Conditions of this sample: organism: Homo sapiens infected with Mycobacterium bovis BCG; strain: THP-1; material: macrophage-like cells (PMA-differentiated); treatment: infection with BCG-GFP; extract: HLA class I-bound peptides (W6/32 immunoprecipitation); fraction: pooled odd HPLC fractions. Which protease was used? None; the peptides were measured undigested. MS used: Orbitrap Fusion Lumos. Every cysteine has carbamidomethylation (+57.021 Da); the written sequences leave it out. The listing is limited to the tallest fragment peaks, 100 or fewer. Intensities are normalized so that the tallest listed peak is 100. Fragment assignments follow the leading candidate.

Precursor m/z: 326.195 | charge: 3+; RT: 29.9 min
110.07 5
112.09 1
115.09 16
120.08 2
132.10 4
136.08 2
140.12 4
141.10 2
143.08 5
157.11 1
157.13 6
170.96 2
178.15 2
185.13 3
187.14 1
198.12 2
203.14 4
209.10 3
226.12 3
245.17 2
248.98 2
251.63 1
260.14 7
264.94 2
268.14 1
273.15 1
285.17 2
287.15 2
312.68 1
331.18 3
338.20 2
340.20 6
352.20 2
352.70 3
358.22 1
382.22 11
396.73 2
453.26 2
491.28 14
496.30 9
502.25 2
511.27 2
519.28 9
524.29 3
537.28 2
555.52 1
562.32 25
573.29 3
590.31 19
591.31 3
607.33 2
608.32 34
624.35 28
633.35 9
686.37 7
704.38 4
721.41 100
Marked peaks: 132.10 [y1 +L]; 203.14 [y2 +A]; 340.20 [y3 +H]; 496.30 [y4 +R]; 624.35 [y5 +Q]; 312.68 [y5^2+]; 721.41 [y6 +P]; 396.73 [y7^2+ +A]; 185.13 [b2 +LA]; 607.33 [y5-NH3]; 704.38 [y6-NH3]; 352.70 [y6-NH3^2+]; 157.13 [a2]; 115.09 [int(AA-CO)]; 143.08 [int(AA)]; 198.12 [int(PQ-CO)]; 209.10 [int(HA)]; 226.12 [int(PQ)]; 285.17 [int(QR)]; 382.22 [int(PQR)]; 453.26 [int(APQR)]; 519.28 [int(PQRH)]; 590.31 [int(PQRHA)]; 110.07 [H immonium]; 112.09 [R-NH3 immonium]
Interpretation: LAAPQRHAL
Match probability: 99%
Mods: none; Chemical formula: C43H73N15O11; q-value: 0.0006; Protein: Ras GTPase-activating-like protein IQGAP3 (IQGAP3, Q86VI3); Position in protein: 1201-1209; Residues the ladder does not order: L1-A2